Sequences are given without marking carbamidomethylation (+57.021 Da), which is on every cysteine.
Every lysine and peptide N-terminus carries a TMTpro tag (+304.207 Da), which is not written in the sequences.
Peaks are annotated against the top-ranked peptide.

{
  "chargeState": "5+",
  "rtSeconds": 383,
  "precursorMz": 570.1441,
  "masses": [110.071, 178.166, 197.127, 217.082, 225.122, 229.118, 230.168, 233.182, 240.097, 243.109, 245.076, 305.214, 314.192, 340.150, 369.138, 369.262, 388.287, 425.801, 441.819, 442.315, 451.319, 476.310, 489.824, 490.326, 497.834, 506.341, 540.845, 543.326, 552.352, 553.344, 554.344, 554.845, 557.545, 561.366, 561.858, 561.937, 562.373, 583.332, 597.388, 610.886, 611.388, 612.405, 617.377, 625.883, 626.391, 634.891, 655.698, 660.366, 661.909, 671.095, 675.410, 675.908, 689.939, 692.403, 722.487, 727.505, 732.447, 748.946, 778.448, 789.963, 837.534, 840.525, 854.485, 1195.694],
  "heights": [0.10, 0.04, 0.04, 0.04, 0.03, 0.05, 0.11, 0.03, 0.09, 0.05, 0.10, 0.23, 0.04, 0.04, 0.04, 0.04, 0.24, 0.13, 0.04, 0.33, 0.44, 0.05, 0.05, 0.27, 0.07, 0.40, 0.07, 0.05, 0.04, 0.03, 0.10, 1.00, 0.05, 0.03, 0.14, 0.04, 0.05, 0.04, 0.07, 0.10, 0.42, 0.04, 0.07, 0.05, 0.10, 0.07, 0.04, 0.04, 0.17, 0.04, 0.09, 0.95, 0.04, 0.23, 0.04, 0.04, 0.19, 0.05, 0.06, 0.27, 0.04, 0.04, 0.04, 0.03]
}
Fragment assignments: 451.319 = y1 +K | 442.315 = y2++ +K | 506.341 = y3++ +Q | 634.891 = y5++ +EQ | 692.403 = y6++ +D | 748.946 = y7++ +L | 369.262 = b1++ +K | 425.801 = b2++ +L | 490.326 = b3++ +E | 554.845 = b4++ +E | 611.388 = b5++ +L | 675.908 = b6++ +E | 732.447 = b7++ +L | 789.963 = b8++ +D | 854.485 = b9++ +E | 497.834 = y3-NH3++ | 561.858 = y4-NH3++ | 625.883 = y5-H2O++ | 626.391 = y5-NH3++ | 217.082 = internal DE-CO | 229.118 = internal LD | 245.076 = internal DE | 561.366 = internal QK | 305.214 = cleaved tag
First choice: KLEELELDEQQKK, confident
Mods: only the fixed ones | Bonds covered: 12 of 12 | Protein: Dual specificity mitogen-activated protein kinase kinase 2 (MAP2K2, P36507) | Protein's organism: Homo sapiens | Precursor neutral mass: 2845.684 Da | Order not fixed by the main ion series: none

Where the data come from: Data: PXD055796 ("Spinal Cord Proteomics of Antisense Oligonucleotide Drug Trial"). The sample is from Homo sapiens. The sample: run type: fraction series; material: spinal cord tissue; extract: high-pH reversed-phase peptide fraction; fraction: 86. Enzyme: trypsin. Tandem mass spectra were obtained on Orbitrap Astral by means of HCD fragmentation.